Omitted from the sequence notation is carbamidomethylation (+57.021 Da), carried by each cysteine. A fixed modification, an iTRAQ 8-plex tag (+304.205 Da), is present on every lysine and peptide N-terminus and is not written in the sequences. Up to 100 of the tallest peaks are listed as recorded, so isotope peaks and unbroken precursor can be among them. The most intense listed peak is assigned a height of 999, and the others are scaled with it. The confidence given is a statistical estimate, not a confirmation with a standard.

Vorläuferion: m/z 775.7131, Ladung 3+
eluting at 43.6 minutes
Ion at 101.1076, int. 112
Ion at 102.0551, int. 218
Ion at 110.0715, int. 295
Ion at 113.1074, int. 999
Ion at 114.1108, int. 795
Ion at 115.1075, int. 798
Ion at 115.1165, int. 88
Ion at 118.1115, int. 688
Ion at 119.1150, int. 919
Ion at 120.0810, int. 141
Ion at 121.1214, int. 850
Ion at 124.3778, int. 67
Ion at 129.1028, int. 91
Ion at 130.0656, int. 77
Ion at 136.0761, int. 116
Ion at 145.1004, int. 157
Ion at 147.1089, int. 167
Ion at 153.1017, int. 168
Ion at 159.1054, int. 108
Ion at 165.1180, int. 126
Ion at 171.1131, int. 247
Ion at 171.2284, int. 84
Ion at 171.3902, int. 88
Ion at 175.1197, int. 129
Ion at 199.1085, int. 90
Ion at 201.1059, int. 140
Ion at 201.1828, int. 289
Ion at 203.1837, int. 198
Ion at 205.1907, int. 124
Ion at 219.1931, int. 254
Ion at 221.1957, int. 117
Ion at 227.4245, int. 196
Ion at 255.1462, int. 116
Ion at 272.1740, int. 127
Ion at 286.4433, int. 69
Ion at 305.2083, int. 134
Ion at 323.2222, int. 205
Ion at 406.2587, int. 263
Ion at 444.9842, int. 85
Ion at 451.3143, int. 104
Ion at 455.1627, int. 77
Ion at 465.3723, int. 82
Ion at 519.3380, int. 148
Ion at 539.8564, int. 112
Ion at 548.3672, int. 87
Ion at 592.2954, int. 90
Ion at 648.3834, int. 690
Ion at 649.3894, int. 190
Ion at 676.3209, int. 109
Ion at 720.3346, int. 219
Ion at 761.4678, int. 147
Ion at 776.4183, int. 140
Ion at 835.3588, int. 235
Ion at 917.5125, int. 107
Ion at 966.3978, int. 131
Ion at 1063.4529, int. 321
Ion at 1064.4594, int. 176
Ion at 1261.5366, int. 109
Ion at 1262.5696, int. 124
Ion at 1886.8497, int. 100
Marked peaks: 175.1197 = y1+ +R; 272.1740 = y2+ +P; 720.3346 = y6+; 835.3588 = y7+ +D; 966.3978 = y8+ +M; 1063.4529 = y9+ +P; 1261.5366 = y11+ +PT; 406.2587 = b1+ +T; 519.3380 = b2+ +I; 648.3834 = b3+ +E; 761.4678 = b4+ +I; 255.1462 = y2-NH3+; 917.5125 = b6-H2O+; 102.0551 = imm(E); 113.1074 = reporter ion; 114.1108 = reporter ion; 115.1075 = reporter ion; 115.1165 = reporter ion; 118.1115 = reporter ion; 119.1150 = reporter ion; 121.1214 = reporter ion; 649.3894 = b3+ iso1; 1064.4594 = y9+ iso1
Top hit: TIEISSEPTPMDEMSTPR 99%
Chemical formula: C90[13C]7H161N24[15N]O36S2; Error: -0.3 ppm; Explained intensity: 63%; Bond coverage: 11 of 17; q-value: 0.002; Taxon: Capra hircus; Precursor neutral mass: 2324.117 Da; Order not fixed by the main ion series: S5-E7, P8-T9, E13-T16

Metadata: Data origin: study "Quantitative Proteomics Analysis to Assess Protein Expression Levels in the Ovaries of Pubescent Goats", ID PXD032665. Species of origin: Capra hircus. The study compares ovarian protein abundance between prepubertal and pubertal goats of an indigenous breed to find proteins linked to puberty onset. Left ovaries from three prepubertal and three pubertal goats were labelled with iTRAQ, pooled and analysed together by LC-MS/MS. Sample details: strain: Anhui white goat; material: ovary; itraq mix: prepubertal and pubertal ovaries. Digestion was done with trypsin. Recorded on Q Exactive HF.